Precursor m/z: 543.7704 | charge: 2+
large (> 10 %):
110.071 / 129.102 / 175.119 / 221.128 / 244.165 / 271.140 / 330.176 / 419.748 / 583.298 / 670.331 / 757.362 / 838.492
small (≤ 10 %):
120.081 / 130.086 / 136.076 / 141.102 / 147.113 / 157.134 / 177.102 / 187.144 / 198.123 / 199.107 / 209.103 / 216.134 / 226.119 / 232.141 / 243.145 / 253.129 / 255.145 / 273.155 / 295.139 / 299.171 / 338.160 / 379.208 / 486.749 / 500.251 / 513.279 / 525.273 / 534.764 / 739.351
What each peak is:
mz,ion
175.119,y1 +R
232.141,y2 +G
379.208,y3 +F
583.298,y5 +GF
670.331,y6 +S
757.362,y7 +S
500.251,y8^2 +K(+114.04)
330.176,b2 +SK(+114.04)
739.351,y7-H2O
534.764,precursor-H2O^2
120.081,imm(F)
Ranked matches:
- SK(+114.04)SSGFFGR [0.99]
Molecular formula: C47H71N15O15
Calculated mass: 1085.5254 Da
Precursor error: +0.8 ppm
Protein's organism: Phaffia rhodozyma
Precursor neutral mass: 1085.526 Da

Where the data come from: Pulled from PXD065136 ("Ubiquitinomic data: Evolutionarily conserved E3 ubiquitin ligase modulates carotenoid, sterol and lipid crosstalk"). The sample comes from Phaffia rhodozyma. Sample conditions: strain: CBS 6938; genotype: wild type; material: cells; time: 12 h culture; extract: K-ε-GG ubiquitin remnant peptide enrichment. Protease for the digest: trypsin. These are HCD spectra acquired on Q Exactive HF-X.